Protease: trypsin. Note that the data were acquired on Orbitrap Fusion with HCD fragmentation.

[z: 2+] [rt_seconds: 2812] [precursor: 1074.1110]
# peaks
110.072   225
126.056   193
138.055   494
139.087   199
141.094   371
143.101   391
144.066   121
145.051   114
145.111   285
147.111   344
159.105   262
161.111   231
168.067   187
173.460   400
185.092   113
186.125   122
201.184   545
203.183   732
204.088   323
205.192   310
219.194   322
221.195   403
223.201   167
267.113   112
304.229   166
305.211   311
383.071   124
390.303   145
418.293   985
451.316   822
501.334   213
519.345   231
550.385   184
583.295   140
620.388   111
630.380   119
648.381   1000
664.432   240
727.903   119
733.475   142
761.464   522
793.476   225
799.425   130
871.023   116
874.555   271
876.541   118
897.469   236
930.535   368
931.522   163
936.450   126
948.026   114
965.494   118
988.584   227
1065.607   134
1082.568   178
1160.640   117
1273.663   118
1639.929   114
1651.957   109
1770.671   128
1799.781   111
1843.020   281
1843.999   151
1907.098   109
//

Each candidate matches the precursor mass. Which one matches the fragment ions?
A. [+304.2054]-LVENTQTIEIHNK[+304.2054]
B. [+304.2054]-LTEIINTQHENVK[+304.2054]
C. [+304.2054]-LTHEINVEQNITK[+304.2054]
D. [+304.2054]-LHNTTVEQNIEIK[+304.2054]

B, that is, [+304.2054]-LTEIINTQHENVK[+304.2054]. Matched b and y ions: 2 for A, 13 for B, 3 for C and 3 for D.

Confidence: secure, 99%
Annotation: {"b3": 648.381, "b1": 418.293, "y1": 451.316, "b4": 761.464, "y5": 930.535, "cleaved tag": 305.211, "b5": 874.555, "y3": 664.432, "b2": 519.345, "b6": 988.584, "imm(H)": 110.072, "y4": 793.476, "b2-H2O": 501.334, "y2": 550.385, "a1": 390.303, "a4": 733.475, "prec-NH3++": 1065.607, "b11++": 799.425, "b3-H2O": 630.380, "y8": 1273.663, "a3": 620.388}